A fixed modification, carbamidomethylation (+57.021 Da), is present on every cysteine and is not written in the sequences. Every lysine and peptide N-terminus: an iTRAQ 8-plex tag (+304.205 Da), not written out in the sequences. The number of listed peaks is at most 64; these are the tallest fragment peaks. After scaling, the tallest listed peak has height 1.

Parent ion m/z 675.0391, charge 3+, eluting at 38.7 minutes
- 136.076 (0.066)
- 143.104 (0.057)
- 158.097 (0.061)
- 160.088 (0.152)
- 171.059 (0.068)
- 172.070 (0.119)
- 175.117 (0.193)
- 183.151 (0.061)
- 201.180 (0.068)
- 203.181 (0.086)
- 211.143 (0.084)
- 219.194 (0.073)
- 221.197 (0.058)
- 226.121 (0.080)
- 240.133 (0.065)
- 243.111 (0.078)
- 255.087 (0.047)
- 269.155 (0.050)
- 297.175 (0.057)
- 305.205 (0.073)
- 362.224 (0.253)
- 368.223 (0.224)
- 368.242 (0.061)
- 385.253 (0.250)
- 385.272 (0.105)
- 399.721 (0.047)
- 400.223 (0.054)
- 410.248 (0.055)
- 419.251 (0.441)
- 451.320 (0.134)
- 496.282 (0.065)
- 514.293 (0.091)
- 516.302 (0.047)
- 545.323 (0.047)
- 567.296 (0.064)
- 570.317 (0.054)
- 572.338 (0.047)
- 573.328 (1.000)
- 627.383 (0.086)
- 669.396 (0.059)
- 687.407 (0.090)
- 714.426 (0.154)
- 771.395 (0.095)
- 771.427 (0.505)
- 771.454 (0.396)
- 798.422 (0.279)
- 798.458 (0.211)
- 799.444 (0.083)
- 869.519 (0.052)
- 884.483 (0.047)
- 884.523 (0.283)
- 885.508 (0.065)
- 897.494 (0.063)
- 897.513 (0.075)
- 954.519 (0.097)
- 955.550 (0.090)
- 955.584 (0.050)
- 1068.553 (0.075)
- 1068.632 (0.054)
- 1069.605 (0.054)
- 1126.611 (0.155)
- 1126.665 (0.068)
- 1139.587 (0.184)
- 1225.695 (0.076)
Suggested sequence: GGPGPQVGNALGSLEPLR, confident
Modifications: only the fixed ones | Calculated mass: 2022.1165 Da | Mass error: -10.4 ppm | Protein: Actin-related protein 5 (Actr5, Q80US4) | Protein positions: 74-91 | Organism: Mus musculus | Precursor neutral mass: 2022.095 Da
Fragment annotation:
- 175.12: y1 +R
- 385.25: y3 +PL
- 514.29: y4 +E
- 627.38: y5 +L
- 714.43: y6 +S
- 771.43: y7 +G
- 884.52: y8 +L
- 955.55: y9 +A
- 1069.61: y10 +N
- 1126.61: y11 +G
- 1225.70: y12 +V
- 419.25: b2 +GG
- 516.30: b3 +P
- 573.33: b4 +G
- 798.42: b6 +PQ
- 897.51: b7 +V
- 954.52: b8 +G
- 1068.55: b9 +N
- 1139.59: b10 +A
- 368.22: y3-NH3
- 496.28: y4-H2O
- 172.07: GN internal
- 211.14: PL internal

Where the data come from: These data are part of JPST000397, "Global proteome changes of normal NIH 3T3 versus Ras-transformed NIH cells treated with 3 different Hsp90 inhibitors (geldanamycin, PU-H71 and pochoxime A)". Sample from Mus musculus. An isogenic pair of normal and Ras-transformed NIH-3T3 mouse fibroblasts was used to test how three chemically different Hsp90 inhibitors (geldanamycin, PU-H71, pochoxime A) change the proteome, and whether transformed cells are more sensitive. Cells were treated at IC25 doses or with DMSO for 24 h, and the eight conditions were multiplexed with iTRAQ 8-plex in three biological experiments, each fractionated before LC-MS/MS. Conditions of this sample: material: cultured fibroblast cells; time: 24 h treatment; medium: DMEM with 10% fetal bovine serum; mixed in run: normal NIH-3T3 and Ras-transformed NIH-3T3 cells treated with vehicle (DMSO), geldanamycin, PU-H71 or pochoxime A. The proteins were cleaved with trypsin. What were the spectra measured on? TripleTOF 5600.